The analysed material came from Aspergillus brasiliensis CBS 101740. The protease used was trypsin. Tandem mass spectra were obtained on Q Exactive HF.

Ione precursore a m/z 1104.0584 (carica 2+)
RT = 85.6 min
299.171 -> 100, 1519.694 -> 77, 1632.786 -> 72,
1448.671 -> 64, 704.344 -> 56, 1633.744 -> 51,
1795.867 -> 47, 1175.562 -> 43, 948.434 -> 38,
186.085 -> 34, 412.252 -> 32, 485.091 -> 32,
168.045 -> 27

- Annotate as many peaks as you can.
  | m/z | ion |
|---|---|
| 186.085 | b2 |
| 299.171 | b3 |
| 412.252 | b4 |
| 704.344 | y6 |
| 948.434 | y8 |
| 1175.562 | y10 |
| 1448.671 | y12 |
| 1519.694 | y13 |
| 1632.786 | y14 |
| 1795.867 | y15 |

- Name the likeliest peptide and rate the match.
  NALLYLAC[Carbamidomethyl]INLEDLSEAER
Confidence: 99%

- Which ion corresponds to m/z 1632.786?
  The annotation at m/z 1632.786 is y14, which stands for the last 14 residues (LACINLEDLSEAER), charge 1+.